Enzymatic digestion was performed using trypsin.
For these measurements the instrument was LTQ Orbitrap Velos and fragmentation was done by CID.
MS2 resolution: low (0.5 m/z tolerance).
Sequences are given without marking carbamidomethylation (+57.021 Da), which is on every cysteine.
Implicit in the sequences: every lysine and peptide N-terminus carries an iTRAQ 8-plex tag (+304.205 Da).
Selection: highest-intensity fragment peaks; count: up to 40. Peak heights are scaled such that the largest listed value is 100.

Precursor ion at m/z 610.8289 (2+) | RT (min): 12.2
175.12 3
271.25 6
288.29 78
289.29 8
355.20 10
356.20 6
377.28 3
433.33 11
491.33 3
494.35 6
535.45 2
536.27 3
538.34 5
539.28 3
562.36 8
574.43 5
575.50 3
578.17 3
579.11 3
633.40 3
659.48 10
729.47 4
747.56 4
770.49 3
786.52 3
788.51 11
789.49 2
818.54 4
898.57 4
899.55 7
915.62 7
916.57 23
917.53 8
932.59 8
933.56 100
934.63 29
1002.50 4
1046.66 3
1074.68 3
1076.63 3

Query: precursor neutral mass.
Taking the proton mass 1.00728 off the m/z and then multiplying by 2 gives 1219.643 Da.

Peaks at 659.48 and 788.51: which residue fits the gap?
The distance between the peaks is 129.03, which fits the residue mass of glutamate (E), 129.04.

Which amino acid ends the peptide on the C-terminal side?
R = arginine.

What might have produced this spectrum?
QEANADLR, secure, 99%

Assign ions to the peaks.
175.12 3 y1
271.25 6 y2-NH3
288.29 78 y2
289.29 8 none
355.20 10 none
356.20 6 none
377.28 3 none
433.33 11 b1
491.33 3 none
494.35 6 none
535.45 2 none
536.27 3 none
538.34 5 none
539.28 3 none
562.36 8 b2
574.43 5 none
575.50 3 none
578.17 3 none
579.11 3 none
633.40 3 b3
659.48 10 y6
729.47 4 b4-H2O
747.56 4 b4
770.49 3 y7-H2O
786.52 3 none
788.51 11 y7
789.49 2 y7+i
818.54 4 b5
898.57 4 none
899.55 7 none
915.62 7 b6-H2O
916.57 23 b6-NH3
917.53 8 b6-NH3+i
932.59 8 none
933.56 100 b6
934.63 29 b6+i
1002.50 4 none
1046.66 3 b7
1074.68 3 none
1076.63 3 none

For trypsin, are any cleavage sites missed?
No.

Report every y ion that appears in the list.
y1, y2, y6 and y7.

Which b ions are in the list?
b1, b2, b3, b4, b5, b6 and b7.